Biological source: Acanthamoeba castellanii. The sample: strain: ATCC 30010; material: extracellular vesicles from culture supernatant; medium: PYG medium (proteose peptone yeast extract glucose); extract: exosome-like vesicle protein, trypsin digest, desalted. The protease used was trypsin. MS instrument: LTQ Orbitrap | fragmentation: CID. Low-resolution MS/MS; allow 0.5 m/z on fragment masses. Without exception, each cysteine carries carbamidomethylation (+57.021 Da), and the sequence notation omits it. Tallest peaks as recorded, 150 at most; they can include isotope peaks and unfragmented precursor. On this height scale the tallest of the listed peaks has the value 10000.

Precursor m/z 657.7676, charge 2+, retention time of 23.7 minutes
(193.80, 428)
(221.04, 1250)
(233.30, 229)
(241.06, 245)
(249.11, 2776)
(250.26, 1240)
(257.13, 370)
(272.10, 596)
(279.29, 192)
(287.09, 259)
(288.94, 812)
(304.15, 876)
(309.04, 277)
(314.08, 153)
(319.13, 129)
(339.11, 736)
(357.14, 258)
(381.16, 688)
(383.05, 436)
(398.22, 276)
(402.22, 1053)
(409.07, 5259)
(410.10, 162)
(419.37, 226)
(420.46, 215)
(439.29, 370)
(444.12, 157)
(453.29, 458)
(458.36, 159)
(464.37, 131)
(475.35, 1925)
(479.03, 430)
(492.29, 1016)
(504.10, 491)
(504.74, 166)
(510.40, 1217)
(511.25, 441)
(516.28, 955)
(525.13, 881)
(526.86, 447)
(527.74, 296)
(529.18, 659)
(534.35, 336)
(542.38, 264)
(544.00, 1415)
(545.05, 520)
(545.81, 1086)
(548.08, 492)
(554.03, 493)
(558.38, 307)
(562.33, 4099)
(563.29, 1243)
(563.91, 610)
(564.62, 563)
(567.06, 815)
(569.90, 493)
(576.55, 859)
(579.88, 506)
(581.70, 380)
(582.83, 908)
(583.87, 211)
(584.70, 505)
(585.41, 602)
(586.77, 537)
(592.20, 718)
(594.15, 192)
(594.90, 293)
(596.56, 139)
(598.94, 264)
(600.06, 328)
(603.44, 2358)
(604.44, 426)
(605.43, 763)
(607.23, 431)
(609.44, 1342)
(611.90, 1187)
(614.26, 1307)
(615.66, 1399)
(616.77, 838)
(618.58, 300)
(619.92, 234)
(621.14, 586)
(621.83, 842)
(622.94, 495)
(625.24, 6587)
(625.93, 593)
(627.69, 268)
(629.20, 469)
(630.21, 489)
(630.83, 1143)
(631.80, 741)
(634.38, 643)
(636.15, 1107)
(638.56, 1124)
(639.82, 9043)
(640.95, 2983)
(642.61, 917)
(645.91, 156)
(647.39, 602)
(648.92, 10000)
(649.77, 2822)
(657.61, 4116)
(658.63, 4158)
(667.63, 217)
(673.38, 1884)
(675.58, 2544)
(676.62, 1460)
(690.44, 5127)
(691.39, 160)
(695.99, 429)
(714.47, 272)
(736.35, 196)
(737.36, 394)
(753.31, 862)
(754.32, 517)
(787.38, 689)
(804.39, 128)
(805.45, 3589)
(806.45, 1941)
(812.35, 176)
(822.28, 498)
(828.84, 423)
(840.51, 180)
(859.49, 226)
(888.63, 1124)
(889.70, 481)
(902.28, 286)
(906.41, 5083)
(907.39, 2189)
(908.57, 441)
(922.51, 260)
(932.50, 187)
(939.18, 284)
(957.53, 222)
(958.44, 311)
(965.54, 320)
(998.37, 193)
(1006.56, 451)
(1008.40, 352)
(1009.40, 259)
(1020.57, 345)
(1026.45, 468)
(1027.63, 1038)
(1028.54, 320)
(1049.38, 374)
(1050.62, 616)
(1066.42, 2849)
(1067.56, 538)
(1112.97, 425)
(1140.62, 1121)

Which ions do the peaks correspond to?
  475.35 y(3) +WNR
  562.33 y(4) +S
  690.44 y(5) +Q
  805.45 y(6) +D
  906.41 y(7) +T
  1066.42 y(8) +C
  249.11 b(2) +(pyro)-QH
  409.07 b(3) +C
  510.40 b(4) +T
  625.24 b(5) +D
  753.31 b(6) +Q
  1026.45 b(8) +SW
  1140.62 b(9) +N
  673.38 y(5)-NH3
  787.38 y(6)-H2O
  492.29 b(4)-H2O
  607.23 b(5)-H2O
  822.28 b(7)-H2O
  1008.40 b(8)-H2O
  221.04 a(2)
  381.16 a(3)
  648.92 prec-H2O++
  410.10 b(3) iso1
  511.25 b(4) iso1
  563.29 y(4) iso1
  691.39 y(5) iso1
  754.32 b(6) iso1
  806.45 y(6) iso1
  907.39 y(7) iso1
  1067.56 y(8) iso1

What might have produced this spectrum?
- (pyro)-QHCTDQSWNR | 99%

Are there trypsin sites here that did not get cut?
No site was missed.

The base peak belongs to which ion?
The peak at m/z 648.92 comes from prec-H2O++, that is, the whole peptide after loss of water.

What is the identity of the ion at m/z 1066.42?
m/z 1066.42 is assigned as y(8), that is, the last 8 residues (CTDQSWNR), charge 1+.

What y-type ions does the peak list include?
y3, y4, y5, y6, y7 and y8.